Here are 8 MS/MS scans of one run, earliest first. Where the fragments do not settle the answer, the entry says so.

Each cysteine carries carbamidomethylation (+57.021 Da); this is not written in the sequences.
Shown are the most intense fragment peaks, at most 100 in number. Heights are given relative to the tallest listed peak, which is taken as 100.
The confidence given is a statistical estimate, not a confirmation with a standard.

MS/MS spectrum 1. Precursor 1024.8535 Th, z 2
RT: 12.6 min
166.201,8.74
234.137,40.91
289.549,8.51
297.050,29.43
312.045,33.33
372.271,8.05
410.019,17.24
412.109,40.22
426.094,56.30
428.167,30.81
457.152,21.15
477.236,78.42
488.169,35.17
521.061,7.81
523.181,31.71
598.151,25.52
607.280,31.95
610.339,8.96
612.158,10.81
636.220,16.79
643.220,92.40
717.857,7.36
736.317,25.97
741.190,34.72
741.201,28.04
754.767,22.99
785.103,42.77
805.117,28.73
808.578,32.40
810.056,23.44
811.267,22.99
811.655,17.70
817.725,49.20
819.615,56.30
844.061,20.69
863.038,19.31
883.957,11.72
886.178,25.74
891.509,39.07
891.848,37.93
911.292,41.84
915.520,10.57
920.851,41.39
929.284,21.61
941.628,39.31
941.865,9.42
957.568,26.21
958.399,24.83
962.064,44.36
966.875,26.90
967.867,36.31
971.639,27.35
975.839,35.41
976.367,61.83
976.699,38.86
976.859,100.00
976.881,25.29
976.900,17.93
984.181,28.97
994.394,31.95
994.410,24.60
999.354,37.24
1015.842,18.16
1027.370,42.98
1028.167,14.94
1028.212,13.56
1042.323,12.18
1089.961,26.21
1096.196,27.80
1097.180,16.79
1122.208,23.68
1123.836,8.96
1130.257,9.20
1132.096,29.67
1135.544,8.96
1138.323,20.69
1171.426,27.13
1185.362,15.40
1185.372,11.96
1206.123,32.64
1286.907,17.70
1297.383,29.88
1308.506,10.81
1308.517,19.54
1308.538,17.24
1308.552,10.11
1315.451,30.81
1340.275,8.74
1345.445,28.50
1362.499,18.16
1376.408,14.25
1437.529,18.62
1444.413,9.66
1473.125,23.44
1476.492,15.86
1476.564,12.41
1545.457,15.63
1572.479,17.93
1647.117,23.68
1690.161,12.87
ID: S(+79.97)EEEGEGEEEEEEGGESK
Match probability: 0.60
Other contenders: anything else (0.40)
Ion assignments: 297.050 -> b2, 426.094 -> b3, 457.152 -> b4-98, 477.236 -> y5, 612.158 -> b5, 643.220 -> b6-98, 741.201 -> b6, 976.367 -> y9-17, 1015.842 -> prec-18^2+, 1185.362 -> b10, 1308.506 -> y12, 1345.445 -> b12-98, 1476.564 -> y14-18, 1572.479 -> b13

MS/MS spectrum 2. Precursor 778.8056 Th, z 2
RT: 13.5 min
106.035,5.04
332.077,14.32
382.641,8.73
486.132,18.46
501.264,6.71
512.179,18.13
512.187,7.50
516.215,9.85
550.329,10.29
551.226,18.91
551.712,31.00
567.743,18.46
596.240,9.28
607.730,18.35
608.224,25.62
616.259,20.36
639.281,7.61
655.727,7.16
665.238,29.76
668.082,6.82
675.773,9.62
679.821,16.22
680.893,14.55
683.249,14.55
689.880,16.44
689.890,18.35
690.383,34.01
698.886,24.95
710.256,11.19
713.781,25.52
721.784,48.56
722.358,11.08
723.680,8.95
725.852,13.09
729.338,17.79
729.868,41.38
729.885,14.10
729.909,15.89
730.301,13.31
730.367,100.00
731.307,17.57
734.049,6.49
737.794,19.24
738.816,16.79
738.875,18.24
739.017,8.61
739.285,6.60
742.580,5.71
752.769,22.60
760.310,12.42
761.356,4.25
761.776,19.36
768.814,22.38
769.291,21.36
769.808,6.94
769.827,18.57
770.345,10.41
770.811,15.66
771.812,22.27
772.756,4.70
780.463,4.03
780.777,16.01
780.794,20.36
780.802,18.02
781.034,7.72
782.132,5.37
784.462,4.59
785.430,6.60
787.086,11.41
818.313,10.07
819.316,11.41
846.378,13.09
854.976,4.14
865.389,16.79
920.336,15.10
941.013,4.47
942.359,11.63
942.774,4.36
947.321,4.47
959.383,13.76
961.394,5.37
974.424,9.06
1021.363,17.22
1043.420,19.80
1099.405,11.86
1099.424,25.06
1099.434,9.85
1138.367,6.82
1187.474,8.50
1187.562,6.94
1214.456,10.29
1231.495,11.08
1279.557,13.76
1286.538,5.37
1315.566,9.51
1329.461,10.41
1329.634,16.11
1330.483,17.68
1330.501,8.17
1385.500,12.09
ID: NIDDGTSDRPY(+79.97)SH
Match probability: 0.70
Other contenders: anything else (0.30)
Ion assignments: 486.132 -> y3, 607.730 -> y10^2+, 616.259 -> b6, 665.238 -> y11^2+, 721.784 -> y12^2+, 739.285 -> y5, 769.808 -> prec-18^2+, 818.313 -> b8, 974.424 -> b9, 1099.424 -> y9, 1214.456 -> y10, 1329.461 -> y11

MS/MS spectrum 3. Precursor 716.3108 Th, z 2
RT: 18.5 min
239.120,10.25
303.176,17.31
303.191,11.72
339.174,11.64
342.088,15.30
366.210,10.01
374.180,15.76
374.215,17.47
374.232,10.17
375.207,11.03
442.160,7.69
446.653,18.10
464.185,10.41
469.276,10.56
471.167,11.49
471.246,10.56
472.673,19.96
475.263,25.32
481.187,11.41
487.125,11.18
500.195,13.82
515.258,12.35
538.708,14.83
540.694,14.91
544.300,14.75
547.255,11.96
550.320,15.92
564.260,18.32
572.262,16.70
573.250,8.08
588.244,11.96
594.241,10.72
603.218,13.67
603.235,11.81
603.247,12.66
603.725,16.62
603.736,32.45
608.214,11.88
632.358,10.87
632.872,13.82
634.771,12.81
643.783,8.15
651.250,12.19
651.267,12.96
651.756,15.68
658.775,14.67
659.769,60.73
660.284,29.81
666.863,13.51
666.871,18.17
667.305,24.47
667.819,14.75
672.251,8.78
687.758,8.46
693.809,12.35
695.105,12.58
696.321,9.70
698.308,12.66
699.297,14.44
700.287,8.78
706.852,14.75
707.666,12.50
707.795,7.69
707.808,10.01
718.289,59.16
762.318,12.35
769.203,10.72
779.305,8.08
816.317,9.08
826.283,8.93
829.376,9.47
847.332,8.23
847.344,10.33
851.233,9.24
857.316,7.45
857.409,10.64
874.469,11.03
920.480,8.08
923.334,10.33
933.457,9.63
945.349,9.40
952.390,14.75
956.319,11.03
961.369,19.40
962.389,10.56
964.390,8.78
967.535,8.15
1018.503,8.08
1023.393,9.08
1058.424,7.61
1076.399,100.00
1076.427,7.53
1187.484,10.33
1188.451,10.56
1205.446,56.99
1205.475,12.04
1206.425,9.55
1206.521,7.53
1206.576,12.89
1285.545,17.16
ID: LIEDNEY(+79.97)TARQ
Match probability: 0.99
Other contenders: nothing close
Ion assignments: 303.176 -> y2, 374.215 -> y3, 471.246 -> b4, 472.673 -> y7-17^2+, 475.263 -> y4, 481.187 -> y7^2+, 487.125 -> NEY(+79.97) internal, 538.708 -> y8^2+, 603.235 -> y9^2+, 634.771 -> b10-17^2+, 651.250 -> y10-17^2+, 651.756 -> y10-17^2+ M+1, 659.769 -> y10^2+, 696.321 -> b6-18, 700.287 -> y5-18, 707.795 -> prec-17^2+, 718.289 -> y5, 847.332 -> y6, 961.369 -> y7, 1058.424 -> b8, 1076.399 -> y8, 1205.446 -> y9, 1285.545 -> b10

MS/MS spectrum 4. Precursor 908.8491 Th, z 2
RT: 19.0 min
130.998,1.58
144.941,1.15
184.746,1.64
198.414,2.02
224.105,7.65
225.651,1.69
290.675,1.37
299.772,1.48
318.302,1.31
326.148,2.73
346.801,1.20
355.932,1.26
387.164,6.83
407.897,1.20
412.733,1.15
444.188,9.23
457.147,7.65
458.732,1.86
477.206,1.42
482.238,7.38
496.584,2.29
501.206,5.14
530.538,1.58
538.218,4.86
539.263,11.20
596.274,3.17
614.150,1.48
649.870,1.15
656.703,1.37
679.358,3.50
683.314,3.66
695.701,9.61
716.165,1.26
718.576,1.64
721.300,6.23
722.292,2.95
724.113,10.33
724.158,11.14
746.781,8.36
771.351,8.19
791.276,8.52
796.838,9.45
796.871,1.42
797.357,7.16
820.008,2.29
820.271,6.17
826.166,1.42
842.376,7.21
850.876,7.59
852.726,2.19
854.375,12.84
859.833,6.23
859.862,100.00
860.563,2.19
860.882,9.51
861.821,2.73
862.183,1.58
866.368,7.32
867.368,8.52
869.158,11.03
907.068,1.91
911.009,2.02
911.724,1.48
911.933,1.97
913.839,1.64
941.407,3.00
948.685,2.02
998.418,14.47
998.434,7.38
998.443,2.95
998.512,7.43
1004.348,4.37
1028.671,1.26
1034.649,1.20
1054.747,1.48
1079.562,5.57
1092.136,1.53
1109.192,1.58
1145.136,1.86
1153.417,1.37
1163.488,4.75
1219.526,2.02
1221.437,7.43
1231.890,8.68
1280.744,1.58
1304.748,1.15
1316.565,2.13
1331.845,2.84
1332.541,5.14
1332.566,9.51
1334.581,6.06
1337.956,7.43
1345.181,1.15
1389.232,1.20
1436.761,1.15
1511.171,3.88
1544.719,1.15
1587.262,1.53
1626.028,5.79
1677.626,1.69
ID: GS(+79.97)PYGGGYGSGGGSGGYGSR
Match probability: 0.99
Other contenders: nothing close
Source protein: Heterogeneous nuclear ribonucleoprotein A3 (HNRNPA3, P51991)
Ion assignments: 224.105 -> b3-98, 387.164 -> b4-98, 444.188 -> b5-98, 482.238 -> y4, 501.206 -> b6-98, 539.263 -> y5, 596.274 -> y6, 683.314 -> y7, 721.300 -> b8-98, 796.838 -> y18^2+, 797.357 -> y9, 854.375 -> y10, 859.862 -> prec-98^2+, 941.407 -> y11, 998.434 -> y12, 1221.437 -> b14, 1332.566 -> y16

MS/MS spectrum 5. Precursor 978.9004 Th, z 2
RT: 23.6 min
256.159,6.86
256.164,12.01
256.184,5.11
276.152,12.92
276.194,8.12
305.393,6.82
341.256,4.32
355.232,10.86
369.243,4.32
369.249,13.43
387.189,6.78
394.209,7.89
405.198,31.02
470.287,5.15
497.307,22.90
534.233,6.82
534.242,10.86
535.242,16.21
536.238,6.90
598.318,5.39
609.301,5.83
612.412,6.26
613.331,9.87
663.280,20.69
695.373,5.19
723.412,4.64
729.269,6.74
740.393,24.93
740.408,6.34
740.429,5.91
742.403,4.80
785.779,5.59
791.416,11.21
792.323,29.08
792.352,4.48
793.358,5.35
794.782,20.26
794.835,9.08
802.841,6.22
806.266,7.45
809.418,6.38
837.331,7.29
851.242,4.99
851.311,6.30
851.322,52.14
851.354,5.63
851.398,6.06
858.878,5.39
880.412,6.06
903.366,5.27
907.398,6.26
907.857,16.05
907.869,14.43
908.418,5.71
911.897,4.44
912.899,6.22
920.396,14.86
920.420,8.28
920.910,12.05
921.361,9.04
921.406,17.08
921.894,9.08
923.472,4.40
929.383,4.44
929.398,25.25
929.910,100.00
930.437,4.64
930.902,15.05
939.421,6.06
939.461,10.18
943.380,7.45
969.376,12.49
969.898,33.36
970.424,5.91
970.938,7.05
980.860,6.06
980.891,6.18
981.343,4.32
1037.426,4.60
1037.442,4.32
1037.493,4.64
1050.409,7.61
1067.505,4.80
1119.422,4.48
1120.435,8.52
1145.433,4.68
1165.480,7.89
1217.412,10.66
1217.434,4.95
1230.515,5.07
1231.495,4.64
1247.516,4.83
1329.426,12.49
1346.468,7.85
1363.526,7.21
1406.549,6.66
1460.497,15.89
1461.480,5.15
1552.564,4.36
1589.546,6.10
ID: AALIQDQS(+79.97)EEEEEEEK
Match probability: 0.99
Other contenders: nothing close
Source protein: ATP-binding cassette sub-family F member 1 (ABCF1, Q8NE71)
Ion assignments: 256.164 -> b3, 276.152 -> y2, 341.256 -> a4, 355.232 -> LIQ internal, 369.249 -> b4, 387.189 -> y3-18, 405.198 -> y3, 497.307 -> b5, 534.242 -> y4, 663.280 -> y5, 740.393 -> b7, 785.779 -> y12-18^2+, 792.323 -> y6, 794.782 -> y12^2+, 809.418 -> b8-98, 851.322 -> y13^2+, 858.878 -> y14-98^2+, 903.366 -> y7-18, 907.398 -> b8, 907.869 -> y14^2+, 921.361 -> y7, 929.910 -> prec-98^2+, 943.380 -> y15^2+, 969.898 -> prec-18^2+, 1050.409 -> y8, 1067.505 -> b10-98, 1119.422 -> y9-98, 1165.480 -> b10, 1217.412 -> y9, 1406.549 -> b12-17, 1460.497 -> y11

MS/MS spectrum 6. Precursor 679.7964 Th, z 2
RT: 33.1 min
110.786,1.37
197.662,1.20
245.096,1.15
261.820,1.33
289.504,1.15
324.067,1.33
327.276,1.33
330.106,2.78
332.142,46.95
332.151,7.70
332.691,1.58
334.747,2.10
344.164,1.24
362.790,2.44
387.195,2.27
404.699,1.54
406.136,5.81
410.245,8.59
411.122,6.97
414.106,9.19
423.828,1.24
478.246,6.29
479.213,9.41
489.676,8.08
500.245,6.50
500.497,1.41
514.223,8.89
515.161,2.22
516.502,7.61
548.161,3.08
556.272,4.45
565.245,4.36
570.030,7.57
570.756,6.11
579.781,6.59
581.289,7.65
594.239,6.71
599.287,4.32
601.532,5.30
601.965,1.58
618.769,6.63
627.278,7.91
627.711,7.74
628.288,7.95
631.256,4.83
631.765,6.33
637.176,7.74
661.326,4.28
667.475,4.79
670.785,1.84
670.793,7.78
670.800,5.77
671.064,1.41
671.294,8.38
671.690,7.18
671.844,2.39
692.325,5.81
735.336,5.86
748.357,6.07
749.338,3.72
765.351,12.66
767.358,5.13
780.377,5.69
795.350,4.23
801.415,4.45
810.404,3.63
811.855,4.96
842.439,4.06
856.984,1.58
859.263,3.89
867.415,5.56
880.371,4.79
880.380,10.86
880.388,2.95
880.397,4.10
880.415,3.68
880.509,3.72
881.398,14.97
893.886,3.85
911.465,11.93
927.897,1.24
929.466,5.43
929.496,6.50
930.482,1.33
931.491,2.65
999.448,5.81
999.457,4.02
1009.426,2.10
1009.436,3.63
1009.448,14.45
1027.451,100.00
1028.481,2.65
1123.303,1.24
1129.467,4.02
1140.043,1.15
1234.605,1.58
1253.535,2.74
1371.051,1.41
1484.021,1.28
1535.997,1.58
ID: KTS(+79.97)PASLDFPES
Match probability: 0.75
Other contenders: KT(+79.97)SPASLDFPES (0.10); KTSPAS(+79.97)LDFPES (0.10)
Source protein: Chromosome alignment-maintaining phosphoprotein 1 (CHAMP1, Q96JM3)
Ion assignments for the first candidate: 332.142 -> y3, 479.213 -> y4, 514.223 -> b9^2+, 565.245 -> b5, 594.239 -> y5, 618.769 -> b11-17^2+, 627.278 -> b11^2+, 670.793 -> prec-18^2+, 671.294 -> prec-17^2+, 765.351 -> b7, 880.380 -> b8, 929.466 -> b9-98, 999.457 -> a9, 1009.436 -> b9-18, 1027.451 -> b9, 1129.467 -> y10, 1253.535 -> b11

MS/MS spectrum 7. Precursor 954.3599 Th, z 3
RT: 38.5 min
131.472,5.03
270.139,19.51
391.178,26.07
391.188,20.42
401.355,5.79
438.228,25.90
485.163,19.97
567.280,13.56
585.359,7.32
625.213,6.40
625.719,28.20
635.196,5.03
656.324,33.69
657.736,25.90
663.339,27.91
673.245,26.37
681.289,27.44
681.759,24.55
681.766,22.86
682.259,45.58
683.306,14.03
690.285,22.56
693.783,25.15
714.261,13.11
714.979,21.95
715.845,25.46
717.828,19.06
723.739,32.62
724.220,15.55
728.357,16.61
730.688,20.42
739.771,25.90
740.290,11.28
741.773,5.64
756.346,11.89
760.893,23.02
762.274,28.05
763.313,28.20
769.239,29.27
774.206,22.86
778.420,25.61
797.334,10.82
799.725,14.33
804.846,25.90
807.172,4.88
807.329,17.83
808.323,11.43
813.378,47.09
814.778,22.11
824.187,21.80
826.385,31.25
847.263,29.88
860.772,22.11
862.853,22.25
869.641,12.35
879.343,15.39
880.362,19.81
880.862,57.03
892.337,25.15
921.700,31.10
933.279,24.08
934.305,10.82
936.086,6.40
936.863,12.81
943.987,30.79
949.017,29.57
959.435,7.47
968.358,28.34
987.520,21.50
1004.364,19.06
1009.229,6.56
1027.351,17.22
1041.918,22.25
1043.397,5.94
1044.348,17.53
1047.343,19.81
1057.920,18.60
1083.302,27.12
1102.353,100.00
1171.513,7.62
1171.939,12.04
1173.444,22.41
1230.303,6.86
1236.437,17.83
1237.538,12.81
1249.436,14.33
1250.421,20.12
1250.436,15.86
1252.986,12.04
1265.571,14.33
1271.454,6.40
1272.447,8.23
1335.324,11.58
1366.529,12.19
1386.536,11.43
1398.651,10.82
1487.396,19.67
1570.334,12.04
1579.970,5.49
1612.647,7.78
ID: PATPAEDDEDDDIDLFGS(+79.97)DNEEEDK
Match probability: 0.90
Other contenders: nothing close
Source protein: Elongation factor 1-delta (EEF1D, P29692)
Ion assignments: 391.178 -> y3, 438.228 -> b5, 567.280 -> b6, 625.213 -> y10^2+, 673.245 -> y11-17^2+, 681.759 -> y11^2+, 690.285 -> y12-98^2+, 763.313 -> y6, 797.334 -> b8, 921.700 -> prec-98^3+, 968.358 -> y16^2+, 1004.364 -> y9-98, 1102.353 -> y9, 1249.436 -> y10, 1250.436 -> y10 M+1, 1271.454 -> b12, 1272.447 -> b12 M+1, 1366.529 -> b13-18, 1612.647 -> b15

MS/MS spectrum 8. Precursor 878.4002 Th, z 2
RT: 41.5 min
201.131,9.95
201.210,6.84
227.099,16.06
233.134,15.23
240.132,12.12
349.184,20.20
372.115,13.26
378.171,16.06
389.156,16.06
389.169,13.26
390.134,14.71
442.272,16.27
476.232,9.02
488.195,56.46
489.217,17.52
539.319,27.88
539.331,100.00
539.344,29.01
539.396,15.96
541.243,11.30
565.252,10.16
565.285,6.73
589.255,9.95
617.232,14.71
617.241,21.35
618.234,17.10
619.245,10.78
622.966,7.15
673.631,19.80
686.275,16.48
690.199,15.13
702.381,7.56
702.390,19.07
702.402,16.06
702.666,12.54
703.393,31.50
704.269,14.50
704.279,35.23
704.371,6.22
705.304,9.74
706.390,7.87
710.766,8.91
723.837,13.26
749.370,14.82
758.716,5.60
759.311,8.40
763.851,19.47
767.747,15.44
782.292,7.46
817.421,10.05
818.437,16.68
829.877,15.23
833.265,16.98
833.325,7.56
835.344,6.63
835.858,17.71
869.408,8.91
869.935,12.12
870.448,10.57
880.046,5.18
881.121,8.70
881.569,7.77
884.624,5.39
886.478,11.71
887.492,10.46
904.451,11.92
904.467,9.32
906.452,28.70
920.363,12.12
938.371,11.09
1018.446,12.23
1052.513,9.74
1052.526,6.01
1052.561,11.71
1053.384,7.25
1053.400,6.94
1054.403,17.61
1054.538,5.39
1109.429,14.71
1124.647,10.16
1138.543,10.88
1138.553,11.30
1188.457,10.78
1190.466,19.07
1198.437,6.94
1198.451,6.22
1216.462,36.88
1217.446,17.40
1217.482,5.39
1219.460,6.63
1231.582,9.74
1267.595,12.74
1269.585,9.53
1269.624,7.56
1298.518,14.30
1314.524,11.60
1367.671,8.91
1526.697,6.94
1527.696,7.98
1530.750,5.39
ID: PMCVESFSDYPPLGR as its M+1 isotope
Match probability: 0.90
Other contenders: nothing close
Ion assignments: 442.272 -> y4, 488.195 -> b4, 539.331 -> y5, 617.241 -> b5, 702.390 -> y6, 703.393 -> y6 M+1, 704.279 -> b6, 763.851 -> y13^2+, 817.421 -> y7, 833.325 -> b7-18, 904.451 -> y8, 920.363 -> b8-18, 938.371 -> b8, 1053.400 -> b9, 1054.403 -> b9 M+1, 1138.553 -> y10, 1198.451 -> b10-18, 1216.462 -> b10, 1267.595 -> y11, 1526.697 -> y13, 1527.696 -> y13 M+1

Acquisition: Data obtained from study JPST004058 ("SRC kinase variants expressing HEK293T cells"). Organism of origin: Homo sapiens. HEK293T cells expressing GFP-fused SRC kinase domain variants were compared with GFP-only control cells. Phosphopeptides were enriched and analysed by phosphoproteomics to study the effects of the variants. Experimental condition: strain: HEK293T; material: cell lysate; extract: TiO2 phosphopeptide enrichment. The protease here was trypsin.